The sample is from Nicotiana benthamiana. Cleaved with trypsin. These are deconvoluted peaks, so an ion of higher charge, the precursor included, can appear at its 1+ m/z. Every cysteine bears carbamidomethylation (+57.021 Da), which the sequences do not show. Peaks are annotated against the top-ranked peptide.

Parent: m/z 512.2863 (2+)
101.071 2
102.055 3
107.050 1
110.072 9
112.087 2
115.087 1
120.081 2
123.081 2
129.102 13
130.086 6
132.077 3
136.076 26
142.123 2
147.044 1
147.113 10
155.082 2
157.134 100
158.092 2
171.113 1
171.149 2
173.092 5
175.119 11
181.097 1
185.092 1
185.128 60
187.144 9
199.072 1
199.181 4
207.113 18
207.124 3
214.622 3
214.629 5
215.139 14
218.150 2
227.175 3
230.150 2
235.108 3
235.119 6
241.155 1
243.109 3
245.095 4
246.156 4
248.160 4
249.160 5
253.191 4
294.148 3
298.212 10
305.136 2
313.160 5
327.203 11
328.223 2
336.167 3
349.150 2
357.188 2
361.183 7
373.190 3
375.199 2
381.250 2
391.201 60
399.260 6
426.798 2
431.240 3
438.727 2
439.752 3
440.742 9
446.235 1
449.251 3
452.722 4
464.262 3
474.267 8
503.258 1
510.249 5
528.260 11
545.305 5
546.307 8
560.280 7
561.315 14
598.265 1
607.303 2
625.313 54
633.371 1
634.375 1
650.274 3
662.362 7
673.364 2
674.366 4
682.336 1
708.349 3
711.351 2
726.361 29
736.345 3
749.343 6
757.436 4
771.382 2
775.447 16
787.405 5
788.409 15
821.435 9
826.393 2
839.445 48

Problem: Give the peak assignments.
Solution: 147.11 -> y1 | 294.15 -> y2 | 391.20 -> y3 | 528.26 -> y4 | 625.31 -> y5 | 313.16 -> y5++ | 726.36 -> y6 | 839.45 -> y7 | 185.13 -> b2 | 298.21 -> b3 | 399.26 -> b4 | 633.37 -> b6 | 129.10 -> y1-H2O | 130.09 -> y1-NH3 | 230.15 -> y2-CH4SO | 327.20 -> y3-CH4SO | 373.19 -> y3-H2O | 464.26 -> y4-CH4SO | 510.25 -> y4-H2O | 561.32 -> y5-CH4SO | 662.36 -> y6-CH4SO | 708.35 -> y6-H2O | 775.45 -> y7-CH4SO | 821.44 -> y7-H2O | 381.25 -> b4-H2O | 157.13 -> a2 | 187.14 -> internal-LT-CO | 199.18 -> internal-LL-CO | 207.12 -> internal-PH-CO | 215.14 -> internal-LT | 227.18 -> internal-LL | 235.12 -> internal-PH | 245.10 -> internal-PM(ox) | 328.22 -> internal-LLT | 336.17 -> internal-TPH | 449.25 -> internal-LTPH | 110.07 -> imm(H)

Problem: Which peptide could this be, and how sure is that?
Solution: ALLTPHPM(ox)K
Assignment confidence: confident, 99%